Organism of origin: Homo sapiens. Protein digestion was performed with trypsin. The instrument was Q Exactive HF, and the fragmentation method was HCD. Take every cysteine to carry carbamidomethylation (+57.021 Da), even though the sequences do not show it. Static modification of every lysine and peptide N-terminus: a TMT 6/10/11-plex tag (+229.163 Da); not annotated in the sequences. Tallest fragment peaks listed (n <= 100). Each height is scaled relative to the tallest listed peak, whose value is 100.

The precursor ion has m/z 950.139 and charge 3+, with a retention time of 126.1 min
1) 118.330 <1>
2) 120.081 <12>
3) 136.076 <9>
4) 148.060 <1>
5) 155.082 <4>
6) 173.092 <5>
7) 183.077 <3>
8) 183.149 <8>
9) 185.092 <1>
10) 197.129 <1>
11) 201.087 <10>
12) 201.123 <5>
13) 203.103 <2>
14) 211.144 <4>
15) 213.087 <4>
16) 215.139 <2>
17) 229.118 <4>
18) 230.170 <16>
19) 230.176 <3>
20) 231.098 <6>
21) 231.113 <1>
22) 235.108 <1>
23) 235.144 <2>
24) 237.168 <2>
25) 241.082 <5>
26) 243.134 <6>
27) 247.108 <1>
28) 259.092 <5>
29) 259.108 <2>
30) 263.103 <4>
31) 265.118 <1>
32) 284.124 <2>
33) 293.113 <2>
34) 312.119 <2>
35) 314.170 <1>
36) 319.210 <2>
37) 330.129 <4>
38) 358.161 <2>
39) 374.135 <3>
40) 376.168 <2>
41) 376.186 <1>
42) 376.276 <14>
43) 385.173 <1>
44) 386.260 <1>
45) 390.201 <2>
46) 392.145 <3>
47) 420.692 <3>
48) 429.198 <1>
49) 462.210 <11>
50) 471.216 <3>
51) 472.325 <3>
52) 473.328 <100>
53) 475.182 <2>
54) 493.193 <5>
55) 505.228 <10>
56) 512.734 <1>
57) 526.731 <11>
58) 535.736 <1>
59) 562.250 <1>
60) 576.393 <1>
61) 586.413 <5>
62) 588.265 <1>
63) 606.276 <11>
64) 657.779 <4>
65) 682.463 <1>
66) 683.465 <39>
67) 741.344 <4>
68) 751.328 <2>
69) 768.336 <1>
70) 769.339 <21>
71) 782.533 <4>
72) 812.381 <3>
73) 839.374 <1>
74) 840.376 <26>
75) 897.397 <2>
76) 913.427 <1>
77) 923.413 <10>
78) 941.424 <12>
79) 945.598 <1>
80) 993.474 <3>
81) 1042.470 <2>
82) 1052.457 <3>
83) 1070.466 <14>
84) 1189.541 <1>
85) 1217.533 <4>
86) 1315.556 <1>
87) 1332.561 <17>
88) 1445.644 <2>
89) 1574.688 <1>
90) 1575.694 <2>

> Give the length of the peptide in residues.
Length: 20 residues.

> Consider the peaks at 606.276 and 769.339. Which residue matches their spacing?
The interval measures 163.063 and matches tyrosine (Y), residue mass 163.063.

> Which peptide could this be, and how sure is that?
CDTYATEFDLEAEEYVPLPK - 99%

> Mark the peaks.
120.081 F immonium | 136.076 Y immonium | 155.082 int(AT-H2O) | 173.092 int(AT) | 183.077 int(EA-H2O) | 183.149 int(PL-CO) | 197.129 int(VP) | 201.087 int(EA) | 201.123 int(DL-CO) | 203.103 int(TE-CO) | 211.144 int(PL) | 213.087 int(TE-H2O) | 215.139 int(LE-CO) | 229.118 int(DL) | 230.170 tag ion | 231.098 int(TE) | 235.108 int(YA) | 237.168 y2++ | 241.082 int(EE-H2O) | 243.134 int(LE) | 247.108 int(TY-H2O) | 259.092 int(EE) | 263.103 int(FD) | 265.118 int(TY) | 293.113 int(EY) | 312.119 int(EAE-H2O) | 314.170 int(LEA) | 330.129 int(EAE) | 358.161 int(DLE) | 374.135 int(EFD-H2O) | 376.186 int(FDL) | 376.276 y1 | 390.201 b1 | 392.145 int(EFD) | 429.198 int(DLEA) | 473.328 y2 | 493.193 int(TEFD) | 505.228 b2 | 586.413 y3 | 588.265 b3-H2O | 606.276 b3 | 683.465 y4 | 741.344 a4 | 751.328 b4-H2O | 769.339 b4 | 782.533 y5 | 812.381 a5 | 840.376 b5 | 913.427 a6 | 923.413 b6-H2O | 941.424 b6 | 945.598 y6 | 1042.470 a7 | 1052.457 b7-H2O | 1070.466 b7 | 1189.541 a8 | 1217.533 b8 | 1332.561 b9 | 1445.644 b10 | 1574.688 b11 | 1575.694 b11 M+1

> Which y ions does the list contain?
y1, y2, y3, y4, y5 and y6.

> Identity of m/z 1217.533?
The identity of the m/z 1217.533 peak is b8: the first 8 residues (CDTYATEF), charge 1+.

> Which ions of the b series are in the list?
b1, b2, b3, b4, b5, b6, b7, b8, b9, b10 and b11.